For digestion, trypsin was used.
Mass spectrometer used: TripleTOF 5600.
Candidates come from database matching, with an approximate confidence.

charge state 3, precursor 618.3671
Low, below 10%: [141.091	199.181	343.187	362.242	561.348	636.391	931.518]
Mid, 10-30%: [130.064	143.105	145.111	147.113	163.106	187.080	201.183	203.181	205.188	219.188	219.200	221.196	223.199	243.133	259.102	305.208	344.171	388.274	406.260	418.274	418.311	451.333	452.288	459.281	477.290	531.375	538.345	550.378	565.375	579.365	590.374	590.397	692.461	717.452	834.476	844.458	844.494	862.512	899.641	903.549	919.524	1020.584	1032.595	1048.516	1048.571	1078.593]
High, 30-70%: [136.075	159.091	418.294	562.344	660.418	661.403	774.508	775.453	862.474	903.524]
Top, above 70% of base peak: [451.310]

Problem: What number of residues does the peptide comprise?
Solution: It has 10 residues.

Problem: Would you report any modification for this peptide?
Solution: Yes, report an iTRAQ 8-plex tag on the N-terminus and an iTRAQ 8-plex tag on K10.

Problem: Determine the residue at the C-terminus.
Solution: Lysine (K).

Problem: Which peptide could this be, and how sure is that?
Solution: [+304.2054]-LLEDSWLLQK[+304.2054]
Est. probability: 0.99
Other contenders: -

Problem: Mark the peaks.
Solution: y1 451.310, b1 418.294, immonium W 159.091, b5 862.474, b3 660.418, b4 775.453, y2-NH3 562.344, tag ion 305.208, b2 531.375, b5-H2O 844.458, b6 1048.571, y2 579.365, y3 692.461, a5 834.476

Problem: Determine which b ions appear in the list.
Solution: b1, b2, b3, b4, b5 and b6.

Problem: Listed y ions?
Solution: y1, y2 and y3.